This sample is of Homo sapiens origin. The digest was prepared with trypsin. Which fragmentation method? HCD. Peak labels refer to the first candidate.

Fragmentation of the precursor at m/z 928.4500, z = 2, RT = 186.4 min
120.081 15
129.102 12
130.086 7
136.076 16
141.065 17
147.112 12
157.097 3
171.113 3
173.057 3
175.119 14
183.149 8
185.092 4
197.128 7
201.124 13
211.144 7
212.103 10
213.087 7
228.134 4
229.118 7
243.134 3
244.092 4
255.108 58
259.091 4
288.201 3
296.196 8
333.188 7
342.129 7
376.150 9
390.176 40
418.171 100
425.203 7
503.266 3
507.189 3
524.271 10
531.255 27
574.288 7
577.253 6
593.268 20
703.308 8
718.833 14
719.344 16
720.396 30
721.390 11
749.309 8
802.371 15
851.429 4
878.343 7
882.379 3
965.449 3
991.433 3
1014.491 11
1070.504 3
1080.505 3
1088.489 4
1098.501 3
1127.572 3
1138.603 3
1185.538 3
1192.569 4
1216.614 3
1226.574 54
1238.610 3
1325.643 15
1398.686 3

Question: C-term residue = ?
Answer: Lysine, written K.

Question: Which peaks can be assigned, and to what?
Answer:
  147.112 y1
  425.203 y3
  524.271 y4
  720.396 y6
  851.429 y7
  1014.491 y8
  1226.574 y10
  1325.643 y11
  141.065 b1
  255.108 b2
  418.171 b3
  531.255 b4
  129.102 y1-H2O
  130.086 y1-NH3
  390.176 a3
  185.092 internal-PD-CO
  197.128 internal-VP
  213.087 internal-PD
  296.196 internal-PVV
  376.150 internal-PDY
  507.189 internal-PDYM
  574.288 internal-PVVYD
  703.308 internal-PDYMPV
  136.076 imm Y

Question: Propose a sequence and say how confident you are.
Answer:
1. [Carbamyl]-PNYIVPDYMPVVYDK	0.99